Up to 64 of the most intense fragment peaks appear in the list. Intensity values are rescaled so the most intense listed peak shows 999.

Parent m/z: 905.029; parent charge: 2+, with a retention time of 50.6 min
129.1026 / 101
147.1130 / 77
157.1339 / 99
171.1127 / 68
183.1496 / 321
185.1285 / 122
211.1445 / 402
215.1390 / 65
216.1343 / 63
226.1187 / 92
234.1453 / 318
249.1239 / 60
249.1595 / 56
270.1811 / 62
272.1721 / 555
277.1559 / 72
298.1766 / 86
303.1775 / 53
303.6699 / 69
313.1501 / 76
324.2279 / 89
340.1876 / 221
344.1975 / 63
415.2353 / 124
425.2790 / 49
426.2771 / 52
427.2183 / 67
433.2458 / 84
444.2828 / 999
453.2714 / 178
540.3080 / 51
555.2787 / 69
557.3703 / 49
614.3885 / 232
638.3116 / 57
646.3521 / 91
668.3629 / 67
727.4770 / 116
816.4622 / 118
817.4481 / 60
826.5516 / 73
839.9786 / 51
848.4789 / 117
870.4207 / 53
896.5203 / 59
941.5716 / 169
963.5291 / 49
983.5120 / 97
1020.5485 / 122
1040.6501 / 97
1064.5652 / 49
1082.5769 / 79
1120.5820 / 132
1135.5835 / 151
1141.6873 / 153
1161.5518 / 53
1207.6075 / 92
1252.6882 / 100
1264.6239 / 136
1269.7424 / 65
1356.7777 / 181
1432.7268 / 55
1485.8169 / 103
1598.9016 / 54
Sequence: LPLESQTVDVLGLPISK, probability 99%
Modifications: none
Elemental formula: C82H141N19O26
Explained intensity: 64%
Measured neutral mass: 1808.043 Da
Fragment ions: 147.1130: y1 | 234.1453: y2 | 444.2828: y4 | 557.3703: y5 | 614.3885: y6 | 727.4770: y7 | 826.5516: y8 | 941.5716: y9 | 1141.6873: y11 | 1269.7424: y12 | 1356.7777: y13 | 1485.8169: y14 | 1598.9016: y15 | 848.4789: y16²⁺ | 211.1445: b2 | 324.2279: b3 | 453.2714: b4 | 540.3080: b5 | 668.3629: b6 | 983.5120: b9 | 1082.5769: b10 | 1252.6882: b12 | 129.1026: y1-H2O | 216.1343: y2-H2O | 426.2771: y4-H2O | 839.9786: y16-NH3²⁺ | 1064.5652: b10-H2O | 183.1496: a2 | 425.2790: a4 | 896.5203: p-NH3²⁺ | 171.1127: int. LG | 270.1811: int. VLG | 298.1766: int. PIS | 340.1876: int. PLE | 427.2183: int. PLES | 555.2787: int. PLESQ
Probable co-eluting peptide: AIFTLENGFGINNGTLK/2 at m/z 904.98, with 185.1285: b2 | 433.2458: b4 | 646.3521: y6 | 816.4622: y8 | 963.5291: y9 | 1020.5485: y10

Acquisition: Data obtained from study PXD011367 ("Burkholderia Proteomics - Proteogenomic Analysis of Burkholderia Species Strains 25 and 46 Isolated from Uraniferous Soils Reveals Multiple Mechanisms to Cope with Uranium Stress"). The biological material was derived from Burkholderia sp. H5.7(2011). The sample: strain: SRS-46; genome: SAMN08567954; material: cells; treatment: untreated (no uranium); dose: 0 µM uranium; time: 1 day; medium: 4 M medium with 0.04% yeast extract. The proteins underwent trypsin digestion. Mass spectrometer: Q Exactive.